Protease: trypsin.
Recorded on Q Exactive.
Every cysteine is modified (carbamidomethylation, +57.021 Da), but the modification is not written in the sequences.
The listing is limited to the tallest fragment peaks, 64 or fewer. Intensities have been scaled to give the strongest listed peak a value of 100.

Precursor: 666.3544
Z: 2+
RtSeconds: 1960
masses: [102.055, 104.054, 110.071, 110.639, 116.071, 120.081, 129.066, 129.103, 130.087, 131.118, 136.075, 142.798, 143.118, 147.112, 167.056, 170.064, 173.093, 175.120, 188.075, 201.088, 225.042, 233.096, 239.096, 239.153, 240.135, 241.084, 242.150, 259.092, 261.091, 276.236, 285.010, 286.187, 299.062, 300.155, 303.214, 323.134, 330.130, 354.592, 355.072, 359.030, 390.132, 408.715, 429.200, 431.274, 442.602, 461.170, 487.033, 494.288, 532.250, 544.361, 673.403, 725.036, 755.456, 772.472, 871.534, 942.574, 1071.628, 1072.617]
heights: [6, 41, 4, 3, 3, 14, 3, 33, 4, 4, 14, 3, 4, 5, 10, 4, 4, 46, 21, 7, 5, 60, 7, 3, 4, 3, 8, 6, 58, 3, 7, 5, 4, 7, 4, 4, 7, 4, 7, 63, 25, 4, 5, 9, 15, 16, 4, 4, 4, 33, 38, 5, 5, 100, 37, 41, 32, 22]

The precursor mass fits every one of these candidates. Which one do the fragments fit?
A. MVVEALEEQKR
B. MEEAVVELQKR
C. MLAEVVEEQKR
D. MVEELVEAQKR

B, i.e. MEEAVVELQKR. Match counts for b and y ions: 3 for A, 12 for B, 3 for C and 3 for D.

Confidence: 99%
Fragment assignments: Imm-E (102.055), Imm-M (104.054), EA-CO internal (173.093), y1 (175.120), EA internal (201.088), a2 (233.096), EE-H2O internal (241.084), LQ internal (242.150), EE internal (259.092), b2 (261.091), y2-NH3 (286.187), EAV internal (300.155), y2 (303.214), EEA internal (330.130), b3 (390.132), EEAV internal (429.200), y3 (431.274), b4 (461.170), y4 (544.361), y5 (673.403), y6 (772.472), y7 (871.534), y8 (942.574), y9 (1071.628)